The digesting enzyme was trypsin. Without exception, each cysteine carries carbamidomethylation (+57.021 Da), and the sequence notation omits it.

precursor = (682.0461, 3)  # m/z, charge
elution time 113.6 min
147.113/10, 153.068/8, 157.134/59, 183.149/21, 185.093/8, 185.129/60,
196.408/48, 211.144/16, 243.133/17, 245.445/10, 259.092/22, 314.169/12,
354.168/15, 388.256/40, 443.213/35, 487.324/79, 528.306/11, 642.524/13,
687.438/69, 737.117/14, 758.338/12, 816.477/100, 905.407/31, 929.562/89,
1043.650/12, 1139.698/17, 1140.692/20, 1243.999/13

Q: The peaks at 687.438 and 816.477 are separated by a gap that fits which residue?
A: The separation is 129.039, consistent with glutamate (E) at residue mass 129.043.

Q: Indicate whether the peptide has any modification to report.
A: Nope.

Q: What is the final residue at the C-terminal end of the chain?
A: Lysine, symbol K.

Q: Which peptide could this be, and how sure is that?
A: ALEEISDFPLLETVVGAIK
ID confidence: 99%
Runners-up: n/a

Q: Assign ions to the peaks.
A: 816.477 (y8); 929.562 (y9); 487.324 (y5); 687.438 (y7); 185.129 (b2); 157.134 (a2); 388.256 (y4); 443.213 (b4); 259.092 (int(EE)); 183.149 (int(PL-CO)); 1140.692 (y11+i); 1139.698 (y11); 243.133 (int(LE)); 211.144 (int(PL)); 314.169 (b3); 147.113 (y1)

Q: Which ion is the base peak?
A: m/z 816.477: y8, the last 8 residues (ETVVGAIK), charge 1+.

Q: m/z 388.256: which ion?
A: m/z 388.256 corresponds to y4, i.e. the last 4 residues (GAIK), charge 1+.